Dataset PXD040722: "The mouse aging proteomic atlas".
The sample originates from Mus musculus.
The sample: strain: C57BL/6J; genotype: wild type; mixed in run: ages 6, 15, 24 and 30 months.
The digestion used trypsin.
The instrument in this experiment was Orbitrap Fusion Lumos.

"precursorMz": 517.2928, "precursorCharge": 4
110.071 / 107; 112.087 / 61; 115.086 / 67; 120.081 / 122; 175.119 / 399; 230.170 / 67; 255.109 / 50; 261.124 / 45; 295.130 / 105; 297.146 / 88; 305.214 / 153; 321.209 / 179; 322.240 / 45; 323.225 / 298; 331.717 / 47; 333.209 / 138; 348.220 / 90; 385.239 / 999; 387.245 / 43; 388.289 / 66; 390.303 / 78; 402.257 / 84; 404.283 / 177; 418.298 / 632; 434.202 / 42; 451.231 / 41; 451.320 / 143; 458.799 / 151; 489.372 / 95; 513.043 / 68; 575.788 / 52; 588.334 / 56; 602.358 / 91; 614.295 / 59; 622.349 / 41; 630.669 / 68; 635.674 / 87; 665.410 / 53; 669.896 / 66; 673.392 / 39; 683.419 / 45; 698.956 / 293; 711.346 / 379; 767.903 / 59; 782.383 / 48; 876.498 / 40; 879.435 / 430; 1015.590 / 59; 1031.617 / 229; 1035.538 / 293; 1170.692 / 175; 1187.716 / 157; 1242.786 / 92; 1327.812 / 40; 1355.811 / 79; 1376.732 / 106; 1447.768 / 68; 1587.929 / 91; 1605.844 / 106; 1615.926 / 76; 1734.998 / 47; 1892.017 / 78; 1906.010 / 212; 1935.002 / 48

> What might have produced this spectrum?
{"[TMTpro]-RASALIDRPAPYFER": "99%"}

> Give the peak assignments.
y1	175.119
y3	451.231
y4	614.295
y5	711.346
y6	782.383
y7	879.435
y8	1035.538
y9++	575.788
y11	1376.732
y12	1447.768
y13++	767.903
y14	1605.844
b5++	402.257
b6++	458.799
b7	1031.617
b8	1187.716
b10	1355.811
b12	1615.926
b13+++	588.334
b14	1892.017
y3-NH3	434.202
b3-NH3	602.358
b4-NH3	673.392
b8-NH3	1170.692
b10-NH3++	669.896
a10	1327.812
a12	1587.929
PY internal	261.124
R-NH3 immonium	112.087
F immonium	120.081
intact tag	305.214

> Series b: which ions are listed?
b5, b6, b7, b8, b10, b12, b13 and b14.

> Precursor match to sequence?
The error is +1.3 ppm relative to the theoretical m/z of 517.2921.

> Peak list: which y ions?
y1, y3, y4, y5, y6, y7, y8, y9, y11, y12, y13 and y14.

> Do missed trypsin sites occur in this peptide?
missed=1; after R1.